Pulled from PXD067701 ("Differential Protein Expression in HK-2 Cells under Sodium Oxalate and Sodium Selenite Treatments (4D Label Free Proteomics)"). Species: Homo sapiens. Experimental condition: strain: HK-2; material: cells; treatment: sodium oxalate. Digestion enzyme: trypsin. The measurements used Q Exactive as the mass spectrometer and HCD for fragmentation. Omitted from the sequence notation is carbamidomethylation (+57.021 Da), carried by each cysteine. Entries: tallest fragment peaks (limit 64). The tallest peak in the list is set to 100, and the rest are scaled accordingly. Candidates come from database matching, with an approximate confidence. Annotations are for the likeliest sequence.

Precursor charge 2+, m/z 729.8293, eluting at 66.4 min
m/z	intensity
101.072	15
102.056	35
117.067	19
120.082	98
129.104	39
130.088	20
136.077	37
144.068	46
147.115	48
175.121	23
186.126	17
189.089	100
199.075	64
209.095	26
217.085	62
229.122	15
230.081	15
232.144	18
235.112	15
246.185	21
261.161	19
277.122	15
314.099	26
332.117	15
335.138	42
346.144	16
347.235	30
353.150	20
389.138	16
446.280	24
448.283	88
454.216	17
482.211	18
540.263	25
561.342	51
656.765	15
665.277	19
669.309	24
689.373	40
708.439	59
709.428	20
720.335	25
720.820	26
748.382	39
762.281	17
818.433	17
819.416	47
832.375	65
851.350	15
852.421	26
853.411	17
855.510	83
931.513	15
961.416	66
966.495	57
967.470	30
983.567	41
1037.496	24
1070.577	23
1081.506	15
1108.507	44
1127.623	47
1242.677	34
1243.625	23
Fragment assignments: 175.12 y1 +R; 748.38 y7; 819.42 y8 +A; 966.50 y9 +F; 1081.51 y10 +D; 720.82 parent-H2O 2+; 101.07 Imm-Q; 120.08 Imm-F
Proposed peptide: DDFDFAGSFQGPR
Confidence: probable, 90%
Runners-up: none found
Elemental formula: C65H87N17O22
Calculated mass: 1457.6212 Da
Error: +15.7 ppm
Intensity explained: 15%
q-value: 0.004
Protein's organism: Homo sapiens
Measured neutral mass: 1457.644 Da
Stretches of unproven order: D1-F3, G7-P12